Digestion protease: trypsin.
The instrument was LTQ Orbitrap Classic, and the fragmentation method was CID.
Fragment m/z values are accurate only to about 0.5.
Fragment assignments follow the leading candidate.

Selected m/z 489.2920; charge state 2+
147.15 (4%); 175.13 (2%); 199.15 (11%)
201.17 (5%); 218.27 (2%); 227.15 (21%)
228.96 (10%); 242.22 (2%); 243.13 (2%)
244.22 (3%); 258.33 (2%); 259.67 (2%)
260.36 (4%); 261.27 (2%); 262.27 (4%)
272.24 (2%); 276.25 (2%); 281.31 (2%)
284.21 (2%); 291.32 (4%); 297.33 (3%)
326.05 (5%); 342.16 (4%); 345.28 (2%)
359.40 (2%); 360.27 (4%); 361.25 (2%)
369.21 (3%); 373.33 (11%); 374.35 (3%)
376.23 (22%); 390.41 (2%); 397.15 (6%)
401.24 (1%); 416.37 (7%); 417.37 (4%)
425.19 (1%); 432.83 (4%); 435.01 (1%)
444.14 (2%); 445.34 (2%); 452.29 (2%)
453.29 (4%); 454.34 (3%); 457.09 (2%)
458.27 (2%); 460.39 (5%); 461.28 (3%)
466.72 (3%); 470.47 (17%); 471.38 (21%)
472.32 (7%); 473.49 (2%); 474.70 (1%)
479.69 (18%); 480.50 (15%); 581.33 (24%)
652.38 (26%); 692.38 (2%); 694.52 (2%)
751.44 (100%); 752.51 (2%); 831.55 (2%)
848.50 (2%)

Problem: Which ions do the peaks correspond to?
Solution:
m/z 147.15: y1 +K
m/z 581.33: y5
m/z 291.32: y5(2+)
m/z 652.38: y6 +A
m/z 751.44: y7 +V
m/z 376.23: y7(2+)
m/z 432.83: y8(2+) +I
m/z 227.15: b2 +II
m/z 201.17: y2-NH3
m/z 199.15: a2
m/z 752.51: y7 13C

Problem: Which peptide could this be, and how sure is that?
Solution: IIVAPEHAK, probability 99%

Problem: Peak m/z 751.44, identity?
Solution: The peak at m/z 751.44 is assigned to y7, which represents the last 7 residues (VAPEHAK), charge 1+.